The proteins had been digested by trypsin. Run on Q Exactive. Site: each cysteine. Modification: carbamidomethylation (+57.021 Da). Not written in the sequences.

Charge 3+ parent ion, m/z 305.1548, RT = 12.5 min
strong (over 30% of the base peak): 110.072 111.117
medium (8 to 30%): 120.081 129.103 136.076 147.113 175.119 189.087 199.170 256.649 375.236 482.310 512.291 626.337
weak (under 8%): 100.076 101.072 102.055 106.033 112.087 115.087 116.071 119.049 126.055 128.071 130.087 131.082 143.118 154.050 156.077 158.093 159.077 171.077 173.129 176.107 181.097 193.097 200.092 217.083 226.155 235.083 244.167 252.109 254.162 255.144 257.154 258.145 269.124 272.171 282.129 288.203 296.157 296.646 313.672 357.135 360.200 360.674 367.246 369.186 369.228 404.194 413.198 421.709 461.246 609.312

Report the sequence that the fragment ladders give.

The 3+ precursor ion, m/z 305.1548, has neutral mass 912.443 Da.

For the y series, read from the C-terminus and start from water plus a proton (19.018):
y1 175.119: +156.101 = R
y2 288.203: +113.084 = L/I
y3 375.236: +87.033 = S
y4 512.291: +137.055 = H
y5 626.337: +114.046 = N
How far from the last y ion to MH+? 287.11 = a gap (could be T + W, in either order)

Result: <gap 287.11>NHSLR, incomplete where a mass is shown. Read L as L or I.

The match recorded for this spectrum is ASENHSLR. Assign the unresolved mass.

287.11 = ASE (calculated 287.112)
Its calculated mass is 912.441 Da, and the precursor gives 912.443.

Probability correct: 0.99
Fragment ions: 175.119 [y1]; 288.203 [y2]; 375.236 [y3]; 512.291 [y4]; 256.649 [y4(2+)]; 626.337 [y5]; 313.672 [y5(2+)]; 421.709 [y7(2+)]; 159.077 [b2]; 158.093 [y1-NH3]; 609.312 [y5-NH3]; 369.186 [y6-H2O(2+)]; 413.198 [y7-NH3(2+)]; 131.082 [a2]; 102.055 [imm(E)]; 110.072 [imm(H)]; 112.087 [imm(R-NH3)]